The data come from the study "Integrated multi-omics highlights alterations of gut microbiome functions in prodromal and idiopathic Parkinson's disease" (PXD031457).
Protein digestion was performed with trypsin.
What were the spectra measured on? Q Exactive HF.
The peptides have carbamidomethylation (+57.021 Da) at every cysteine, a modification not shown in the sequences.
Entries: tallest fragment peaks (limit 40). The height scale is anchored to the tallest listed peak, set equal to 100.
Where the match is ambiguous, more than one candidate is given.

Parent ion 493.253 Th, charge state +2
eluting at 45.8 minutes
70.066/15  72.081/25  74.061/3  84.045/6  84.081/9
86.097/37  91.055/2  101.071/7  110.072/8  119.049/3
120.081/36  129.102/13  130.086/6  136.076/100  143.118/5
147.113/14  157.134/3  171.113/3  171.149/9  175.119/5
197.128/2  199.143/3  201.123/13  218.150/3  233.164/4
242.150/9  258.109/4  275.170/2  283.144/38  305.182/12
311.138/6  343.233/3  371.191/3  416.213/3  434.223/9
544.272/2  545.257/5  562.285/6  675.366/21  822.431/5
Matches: {"YFLQESAK": "very high, 99%"}
PTMs: none | Formula: C46H68N10O14 | Theoretical neutral mass: 984.4916 Da | Intensity explained: 79% | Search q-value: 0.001 | Measured neutral mass: 984.491 Da | Residues the ladder does not order: none
Fragment annotation: Imm-E-H2O = 84.05, Imm-K-NH3 = 84.08, Imm-L/I = 86.10, Imm-Q = 101.07, Imm-F = 120.08, y1-H2O+ = 129.10, y1-NH3+ = 130.09, Imm-Y = 136.08, y1+ = 147.11, y2-NH3+ = 201.12, y2+ = 218.15, internal LQ = 242.15, internal QE = 258.11, a2+ = 283.14, y3+ = 305.18, b2+ = 311.14, internal LQE = 371.19, y4-H2O+ = 416.21, y4+ = 434.22, y5-H2O+ = 544.27, y5-NH3+ = 545.26, y5+ = 562.29, y6+ = 675.37, y7+ = 822.43